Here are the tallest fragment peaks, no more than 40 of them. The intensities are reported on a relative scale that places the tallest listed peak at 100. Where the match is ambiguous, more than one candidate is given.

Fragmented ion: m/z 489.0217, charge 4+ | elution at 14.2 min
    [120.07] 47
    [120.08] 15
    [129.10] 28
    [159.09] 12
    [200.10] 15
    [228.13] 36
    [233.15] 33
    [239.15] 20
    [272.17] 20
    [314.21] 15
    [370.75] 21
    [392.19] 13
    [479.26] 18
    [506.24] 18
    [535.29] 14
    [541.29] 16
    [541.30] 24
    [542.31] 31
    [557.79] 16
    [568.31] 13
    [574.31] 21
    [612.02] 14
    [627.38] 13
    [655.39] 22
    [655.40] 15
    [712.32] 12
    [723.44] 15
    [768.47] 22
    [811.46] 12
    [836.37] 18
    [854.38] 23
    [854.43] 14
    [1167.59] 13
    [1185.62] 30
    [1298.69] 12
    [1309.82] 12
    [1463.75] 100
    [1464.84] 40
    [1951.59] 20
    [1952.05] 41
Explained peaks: 120.07 y(1), 228.13 b(2), 233.15 y(2), 542.31 b(4), 1185.62 y(12), 655.39 b(5), 768.47 b(6), 574.31 b(16) 3+, 541.29 b(15) 3+, 557.79 y(11) 2+, 314.21 y(3)-H2O, 200.10 internal-AAG, 612.02 b(17) 3+, 1167.59 y(12)-H2O, 159.09 imm(W), 1298.69 y(13)
What it could be:
  VQKWLLAAGAQKCHSVIT	0.90
Calculated mass: 1952.0666 Da | Error: -4.5 ppm | Share of listed intensity explained: 40% | Bonds covered: 8 of 17 | Taxon: Homo sapiens | Measured neutral mass: 1952.058 Da

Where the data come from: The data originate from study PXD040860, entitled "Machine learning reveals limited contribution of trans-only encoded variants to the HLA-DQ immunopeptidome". The sample was obtained from Homo sapiens. Recorded for this sample: run type: fraction series; strain: IHW09004; material: HLA-homozygous B lymphoblastoid cells; medium: RPMI with 15% fetal bovine serum and sodium pyruvate; extract: HLA-DQ-bound peptides (SPVL3 antibody affinity eluate); fraction: RP-HPLC fraction 22. The peptides under study were measured in the absence of a protease digestion step. The instrument used was TripleTOF 5600.